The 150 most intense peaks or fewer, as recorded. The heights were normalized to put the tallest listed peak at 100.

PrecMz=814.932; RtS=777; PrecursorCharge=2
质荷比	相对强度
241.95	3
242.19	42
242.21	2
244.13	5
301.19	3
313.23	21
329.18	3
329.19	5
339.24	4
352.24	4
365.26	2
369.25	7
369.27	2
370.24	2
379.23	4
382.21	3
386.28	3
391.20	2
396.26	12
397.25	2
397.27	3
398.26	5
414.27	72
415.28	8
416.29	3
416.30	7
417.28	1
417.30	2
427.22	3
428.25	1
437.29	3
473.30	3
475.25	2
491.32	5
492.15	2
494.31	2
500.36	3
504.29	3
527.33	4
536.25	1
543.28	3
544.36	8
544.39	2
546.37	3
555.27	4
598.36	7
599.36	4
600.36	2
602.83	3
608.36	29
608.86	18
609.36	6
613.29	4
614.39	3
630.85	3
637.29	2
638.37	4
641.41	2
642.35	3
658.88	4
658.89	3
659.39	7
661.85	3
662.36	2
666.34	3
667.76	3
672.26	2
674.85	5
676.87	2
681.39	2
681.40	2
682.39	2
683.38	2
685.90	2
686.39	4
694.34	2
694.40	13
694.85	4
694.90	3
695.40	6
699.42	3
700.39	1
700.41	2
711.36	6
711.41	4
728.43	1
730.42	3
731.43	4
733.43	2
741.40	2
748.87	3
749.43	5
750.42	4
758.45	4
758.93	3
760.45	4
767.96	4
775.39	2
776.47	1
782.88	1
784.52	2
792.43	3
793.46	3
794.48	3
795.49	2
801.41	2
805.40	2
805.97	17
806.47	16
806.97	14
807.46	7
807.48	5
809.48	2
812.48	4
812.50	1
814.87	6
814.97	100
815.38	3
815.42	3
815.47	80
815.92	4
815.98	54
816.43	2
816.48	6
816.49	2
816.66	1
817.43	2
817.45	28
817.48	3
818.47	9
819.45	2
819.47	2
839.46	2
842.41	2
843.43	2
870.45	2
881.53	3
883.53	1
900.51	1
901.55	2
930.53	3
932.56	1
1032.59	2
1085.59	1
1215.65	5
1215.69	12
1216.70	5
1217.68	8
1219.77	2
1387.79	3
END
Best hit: LQATPSTISADQIQR
Estimated confidence: 0.99
Mods: none | Molecular formula: C68H117N21O25 | Theoretical neutral mass: 1627.8529 Da | Cleavages seen: 10 of 14 | Protein match: Vacuolar zinc transporter ZRC1 (ZRC1, P20107) | Cleavage: one end was not made by the enzyme | Order not fixed by the main ion series: L1-Q2, P5-S6, I13-R15
Assignments:
242.19,b2
313.23,b3
386.28,a4
396.26,b4-18
398.26,y3-18
414.27,b4
415.28,b4 13C
416.30,y3
417.28,y3 13C
494.31,b5-17
527.33,y4-17
544.36,y4
598.36,b6
608.36,y11^2
641.41,y5-18
642.35,y5-17
659.39,y5
681.39,b7-18
694.40,y13^2
699.42,b7
700.39,b7 13C
730.42,y6
794.48,b8-18
805.97,prec-18^2
812.48,b8
817.45,y7
881.53,b9-18
930.53,y8
1085.59,b11
1215.69,y11
1216.70,y11 13C
1387.79,y13

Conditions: Sample source (organism): Saccharomyces cerevisiae. Experimental condition: strain: BY4741; material: isolated vacuoles; genotype: wild type; time: stationary phase. Enzymatic digestion was performed using trypsin. Fragment m/z values are accurate only to about 0.5.